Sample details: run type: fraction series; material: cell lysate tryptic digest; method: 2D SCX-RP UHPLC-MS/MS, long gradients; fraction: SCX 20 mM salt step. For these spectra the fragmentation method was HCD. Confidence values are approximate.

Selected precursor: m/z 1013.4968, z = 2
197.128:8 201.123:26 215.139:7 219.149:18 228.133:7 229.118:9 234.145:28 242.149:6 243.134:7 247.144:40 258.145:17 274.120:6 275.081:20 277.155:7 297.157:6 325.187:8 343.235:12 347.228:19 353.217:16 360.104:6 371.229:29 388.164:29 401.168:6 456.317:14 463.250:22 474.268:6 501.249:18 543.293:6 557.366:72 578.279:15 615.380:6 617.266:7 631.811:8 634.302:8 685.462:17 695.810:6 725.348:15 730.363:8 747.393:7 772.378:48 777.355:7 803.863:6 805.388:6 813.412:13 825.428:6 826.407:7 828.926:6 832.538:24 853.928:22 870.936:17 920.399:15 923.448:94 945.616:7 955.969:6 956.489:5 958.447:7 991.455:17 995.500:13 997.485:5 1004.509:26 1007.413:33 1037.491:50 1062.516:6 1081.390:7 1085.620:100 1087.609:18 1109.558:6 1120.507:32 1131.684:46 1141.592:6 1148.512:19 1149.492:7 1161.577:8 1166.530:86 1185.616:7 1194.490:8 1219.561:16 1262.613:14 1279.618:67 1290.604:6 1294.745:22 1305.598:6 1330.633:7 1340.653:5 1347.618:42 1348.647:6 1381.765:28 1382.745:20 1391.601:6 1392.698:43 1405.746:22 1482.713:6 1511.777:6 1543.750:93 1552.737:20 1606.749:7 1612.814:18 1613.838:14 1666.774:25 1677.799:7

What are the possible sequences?
VFINC[Carbamidomethyl]LIENPTFDSQTK
Estimated confidence: very high
Runners-up: n/a

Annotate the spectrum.
a2 = 219.15 | b2 = 247.14 | INC[Carbamidomethyl] internal = 388.16 | y4 = 463.25 | b4 = 474.27 | INC[Carbamidomethyl]L internal = 501.25 | y5 = 578.28 | b5 = 634.30 | y6 = 725.35 | b6-NH3 = 730.36 | b6 = 747.39 | y8 = 923.45 | y9 = 1037.49 | y10-H2O = 1148.51 | y10 = 1166.53 | y11 = 1279.62 | y12 = 1392.70 | y13 = 1552.74 | y14 = 1666.77

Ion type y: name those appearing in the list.
y4, y5, y6, y8, y9, y10, y11, y12, y13 and y14.

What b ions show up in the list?
b2, b4, b5 and b6.